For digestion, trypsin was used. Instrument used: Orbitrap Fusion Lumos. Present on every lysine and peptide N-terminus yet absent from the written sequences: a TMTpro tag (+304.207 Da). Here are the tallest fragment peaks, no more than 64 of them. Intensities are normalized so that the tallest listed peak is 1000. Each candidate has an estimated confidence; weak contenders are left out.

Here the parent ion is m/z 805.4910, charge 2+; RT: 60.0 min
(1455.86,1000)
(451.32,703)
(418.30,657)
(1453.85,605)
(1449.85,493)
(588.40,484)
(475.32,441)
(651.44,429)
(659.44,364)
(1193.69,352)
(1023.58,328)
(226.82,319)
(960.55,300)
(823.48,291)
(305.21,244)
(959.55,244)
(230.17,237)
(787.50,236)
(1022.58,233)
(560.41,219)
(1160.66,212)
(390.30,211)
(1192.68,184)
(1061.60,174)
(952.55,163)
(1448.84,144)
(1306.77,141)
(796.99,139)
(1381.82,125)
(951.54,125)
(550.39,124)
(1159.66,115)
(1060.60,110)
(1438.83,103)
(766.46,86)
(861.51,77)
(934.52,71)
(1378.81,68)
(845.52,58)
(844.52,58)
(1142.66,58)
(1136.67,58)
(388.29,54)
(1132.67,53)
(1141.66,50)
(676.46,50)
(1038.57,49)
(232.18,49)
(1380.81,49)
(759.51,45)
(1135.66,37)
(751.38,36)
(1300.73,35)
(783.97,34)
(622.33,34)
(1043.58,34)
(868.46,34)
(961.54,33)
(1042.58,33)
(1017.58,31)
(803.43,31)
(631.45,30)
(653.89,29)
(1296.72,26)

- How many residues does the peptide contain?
  A total of 10 residues.

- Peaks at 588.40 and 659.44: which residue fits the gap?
  The residue matching the gap of 71.04 is alanine (A), residue mass 71.04.

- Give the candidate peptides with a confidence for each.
  LGIAQGDTVK (almost certain)

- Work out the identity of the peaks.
  305.21  tag ion
390.30  a1
418.30  b1
451.32  y1
475.32  b2
550.39  y2
560.41  a3
588.40  b3
631.45  a4
651.44  y3
659.44  b4
759.51  a5
766.46  y4
787.50  b5
823.48  y5
844.52  b6
845.52  b6 M+1
934.52  y6-NH3
951.54  y6
959.55  b7
1022.58  y7
1042.58  b8-H2O
1043.58  b8-H2O M+1
1060.60  b8
1135.66  y8
1141.66  b9-H2O
1142.66  b9-H2O M+1
1159.66  b9
1192.68  y9